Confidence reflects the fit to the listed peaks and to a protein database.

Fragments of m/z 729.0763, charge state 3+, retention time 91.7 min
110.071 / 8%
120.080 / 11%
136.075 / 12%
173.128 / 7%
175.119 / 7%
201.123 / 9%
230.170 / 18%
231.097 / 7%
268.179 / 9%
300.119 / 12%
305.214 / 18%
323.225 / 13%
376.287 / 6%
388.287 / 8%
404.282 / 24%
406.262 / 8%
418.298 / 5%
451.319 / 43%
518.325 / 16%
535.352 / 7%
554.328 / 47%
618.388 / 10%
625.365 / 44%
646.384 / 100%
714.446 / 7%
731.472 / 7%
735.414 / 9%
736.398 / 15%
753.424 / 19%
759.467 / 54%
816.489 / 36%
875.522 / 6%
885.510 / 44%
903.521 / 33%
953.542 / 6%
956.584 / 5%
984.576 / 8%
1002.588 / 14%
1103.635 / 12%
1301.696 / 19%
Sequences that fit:
1. (+304.21)-VNQIGSVTESLQACK(+304.21) [weak]
2. (+304.21)-VNQIGSVTESIQACK(+304.21) [weak]
Peak annotations for the leading candidate: int(VT-CO) = 173.128 | int(VT) = 201.123 | int(TE) = 231.097 | intact tag = 305.214 | a(1) = 376.287 | b(1) = 404.282 | y(1) = 451.319 | b(2) = 518.325 | y(2) = 554.328 | a(3) = 618.388 | y(3) = 625.365 | b(3) = 646.384 | a(4) = 731.472 | y(4)-H2O = 735.414 | y(4)-NH3 = 736.398 | y(4) = 753.424 | b(4) = 759.467 | b(5) = 816.489 | a(6) = 875.522 | b(6)-H2O = 885.510 | b(6) = 903.521 | y(6) = 953.542 | b(7)-H2O = 984.576 | b(7) = 1002.588 | b(8) = 1103.635 | b(10)-H2O = 1301.696

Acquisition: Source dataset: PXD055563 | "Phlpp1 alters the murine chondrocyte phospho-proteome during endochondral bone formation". Sample species: Mus musculus. The sample: material: chondrocytes; extract: total protein (unenriched); fraction: 05. The protease used was trypsin. Run on Orbitrap Fusion Lumos.